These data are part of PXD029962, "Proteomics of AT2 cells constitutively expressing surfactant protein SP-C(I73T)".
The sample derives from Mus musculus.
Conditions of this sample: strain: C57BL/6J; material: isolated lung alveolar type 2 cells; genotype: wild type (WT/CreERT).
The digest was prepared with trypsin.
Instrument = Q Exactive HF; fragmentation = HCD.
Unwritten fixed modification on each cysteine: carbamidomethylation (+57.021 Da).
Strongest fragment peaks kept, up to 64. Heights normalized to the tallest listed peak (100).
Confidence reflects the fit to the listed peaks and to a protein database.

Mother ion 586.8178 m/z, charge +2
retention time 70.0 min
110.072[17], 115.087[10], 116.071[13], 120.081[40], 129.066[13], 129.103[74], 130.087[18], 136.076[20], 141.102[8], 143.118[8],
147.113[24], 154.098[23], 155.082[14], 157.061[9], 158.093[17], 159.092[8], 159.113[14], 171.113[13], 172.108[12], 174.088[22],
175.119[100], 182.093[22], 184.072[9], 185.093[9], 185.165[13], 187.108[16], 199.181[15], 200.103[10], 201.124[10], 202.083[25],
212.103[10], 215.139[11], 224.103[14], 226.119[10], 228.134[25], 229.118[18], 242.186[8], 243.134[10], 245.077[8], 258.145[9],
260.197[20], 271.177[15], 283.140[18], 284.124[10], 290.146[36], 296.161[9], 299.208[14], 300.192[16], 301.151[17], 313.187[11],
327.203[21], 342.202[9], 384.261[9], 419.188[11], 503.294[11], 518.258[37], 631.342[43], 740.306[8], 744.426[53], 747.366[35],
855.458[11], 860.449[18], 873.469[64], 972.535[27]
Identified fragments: 175.119 y1; 503.294 y4; 747.366 y6; 860.449 y7; 200.103 b2; 313.187 b3; 158.093 y1-NH3; 182.093 b2-H2O; 296.161 b3-NH3; 172.108 a2
Interpretation: QALIDELNTR (prob. 0.99)
Molecular formula: C49H85N15O18
Error: +1.1 ppm
Explained intensity: 20%
Backbone bonds with an ion: 5 of 9
Protein match: A-kinase anchor protein 9 (Akap9, Q70FJ1)
Taxon: Mus musculus
Neutral mass: 1171.621 Da
Residues the ladder does not order: Q1-A2, D5-E6, L7-T9
Probably co-isolated: NSVELLVEDR, 2+, precursor 587.31. Ions: 202.083 b2; 290.146 y2; 301.151 b3; 419.188 y3; 518.258 y4; 631.342 y5; 744.426 y6; 873.469 y7; 972.535 y8